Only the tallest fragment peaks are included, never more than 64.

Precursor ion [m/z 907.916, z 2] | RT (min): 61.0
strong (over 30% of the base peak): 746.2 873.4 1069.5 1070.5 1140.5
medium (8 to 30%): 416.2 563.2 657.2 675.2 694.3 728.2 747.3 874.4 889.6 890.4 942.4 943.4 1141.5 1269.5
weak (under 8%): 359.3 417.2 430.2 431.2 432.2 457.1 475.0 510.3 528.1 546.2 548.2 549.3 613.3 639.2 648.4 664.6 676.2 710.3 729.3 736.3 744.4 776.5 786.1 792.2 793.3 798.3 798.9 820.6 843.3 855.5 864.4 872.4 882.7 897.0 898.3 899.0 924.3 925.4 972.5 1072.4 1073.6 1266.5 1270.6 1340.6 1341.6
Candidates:
#1 DETEAEAPVPQVESGEK: confident, 99%
Modified residues: none; Elemental formula: C75H119N19O33; Calculated mass: 1813.8218 Da; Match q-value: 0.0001; Stretches of unproven order: D1-E4, P10-Q11, E13-K17
What each peak is: y5 = 549.3; y6 = 648.4; y8 = 873.4; y9 = 972.5; y10 = 1069.5; y11 = 1140.5; y12 = 1269.5; y13 = 1340.6; b4 = 475.0; b5 = 546.2; b6 = 675.2; b7 = 746.2; b8 = 843.3; b9 = 942.4; b12 = 1266.5; y8-H2O = 855.5; b4-H2O = 457.1; b5-H2O = 528.1; b6-H2O = 657.2; b7-H2O = 728.2; b9-H2O = 924.3; b6 M+1 = 676.2; b7-H2O M+1 = 729.3; b7 M+1 = 747.3; y8 M+1 = 874.4; b9-H2O M+1 = 925.4; b9 M+1 = 943.4; y10 M+1 = 1070.5; y11 M+1 = 1141.5; y12 M+1 = 1270.6; y13 M+1 = 1341.6

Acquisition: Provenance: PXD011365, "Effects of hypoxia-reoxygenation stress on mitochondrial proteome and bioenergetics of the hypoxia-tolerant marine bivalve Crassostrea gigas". Source organism: Magallana gigas. Recorded for this sample: material: gill mitochondria; extract: phosphoprotein-enriched mitochondrial proteins. The proteins underwent trypsin digestion. The peptide ions were fragmented by CID. Expect fragment mass errors of up to 0.5 m/z.